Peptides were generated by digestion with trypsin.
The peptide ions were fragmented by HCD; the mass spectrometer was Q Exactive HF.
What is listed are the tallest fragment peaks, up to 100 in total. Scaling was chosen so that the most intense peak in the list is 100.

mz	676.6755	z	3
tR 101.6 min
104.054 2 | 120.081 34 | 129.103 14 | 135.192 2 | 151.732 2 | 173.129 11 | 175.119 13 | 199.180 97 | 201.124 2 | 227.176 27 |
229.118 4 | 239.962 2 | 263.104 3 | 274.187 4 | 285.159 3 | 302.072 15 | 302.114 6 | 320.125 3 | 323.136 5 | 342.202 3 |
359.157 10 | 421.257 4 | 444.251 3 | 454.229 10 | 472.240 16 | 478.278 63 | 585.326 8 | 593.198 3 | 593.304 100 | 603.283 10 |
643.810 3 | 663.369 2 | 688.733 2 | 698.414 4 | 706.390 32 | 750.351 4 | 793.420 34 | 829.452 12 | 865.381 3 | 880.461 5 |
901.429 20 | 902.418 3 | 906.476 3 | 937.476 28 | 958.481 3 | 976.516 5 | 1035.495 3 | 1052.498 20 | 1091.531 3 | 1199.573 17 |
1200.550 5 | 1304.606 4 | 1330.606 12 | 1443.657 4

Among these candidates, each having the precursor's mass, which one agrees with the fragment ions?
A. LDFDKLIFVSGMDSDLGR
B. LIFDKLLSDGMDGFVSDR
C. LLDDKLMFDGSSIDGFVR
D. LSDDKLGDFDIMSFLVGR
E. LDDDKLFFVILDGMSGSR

C = LLDDKLMFDGSSIDGFVR.

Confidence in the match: 99%
Peak labels: 593.304 y5 | 199.180 a2 | 478.278 y4 | 793.420 y7 | 120.081 immonium F | 706.390 y6 | 937.476 y9 | 227.176 b2 | 1052.498 y10 | 901.429 y16++ | 1199.573 y11 | 472.240 internal LDDK | 175.119 y1 | 1330.606 y12 | 829.452 b7 | 173.129 internal SI-CO | 359.157 internal DDK | 585.326 b5 | 880.461 y8 | 976.516 b8 | 229.118 internal LD | 698.414 b6 | 1304.606 b12-H2O | 274.187 y2 | 421.257 y3 | 1091.531 b9 | 263.104 internal FD | 320.125 internal FDG | 342.202 b3 | 201.124 internal SI | 104.054 immonium M